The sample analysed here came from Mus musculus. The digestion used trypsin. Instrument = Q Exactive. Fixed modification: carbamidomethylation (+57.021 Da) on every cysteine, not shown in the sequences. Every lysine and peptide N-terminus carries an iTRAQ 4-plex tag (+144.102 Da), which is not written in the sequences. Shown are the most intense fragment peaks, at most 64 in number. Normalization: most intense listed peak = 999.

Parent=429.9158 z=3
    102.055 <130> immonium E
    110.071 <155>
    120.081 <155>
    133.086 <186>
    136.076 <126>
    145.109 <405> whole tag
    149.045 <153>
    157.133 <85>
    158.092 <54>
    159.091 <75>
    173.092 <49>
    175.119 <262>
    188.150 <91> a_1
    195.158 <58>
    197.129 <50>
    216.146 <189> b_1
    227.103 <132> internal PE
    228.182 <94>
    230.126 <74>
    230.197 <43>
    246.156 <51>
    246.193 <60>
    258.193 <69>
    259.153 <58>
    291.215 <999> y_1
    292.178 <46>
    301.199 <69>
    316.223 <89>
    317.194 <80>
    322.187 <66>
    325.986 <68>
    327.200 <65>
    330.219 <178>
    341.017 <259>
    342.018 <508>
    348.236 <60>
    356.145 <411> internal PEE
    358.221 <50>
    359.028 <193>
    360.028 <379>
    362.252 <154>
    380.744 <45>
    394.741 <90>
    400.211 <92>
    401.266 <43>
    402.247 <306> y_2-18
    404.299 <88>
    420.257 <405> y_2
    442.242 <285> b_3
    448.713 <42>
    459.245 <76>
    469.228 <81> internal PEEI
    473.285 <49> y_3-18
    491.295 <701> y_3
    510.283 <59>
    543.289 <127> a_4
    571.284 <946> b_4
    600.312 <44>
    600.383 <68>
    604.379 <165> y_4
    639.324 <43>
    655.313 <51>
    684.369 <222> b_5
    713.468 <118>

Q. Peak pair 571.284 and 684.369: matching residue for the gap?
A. A gap of 113.085 fits leucine or isoleucine (L/I), residue mass 113.084.

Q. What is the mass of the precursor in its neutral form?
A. 1286.726 Da. Working: subtract the proton mass 1.00728 from the m/z, then multiply by 3.

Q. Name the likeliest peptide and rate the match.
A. APEEILAEK (very high)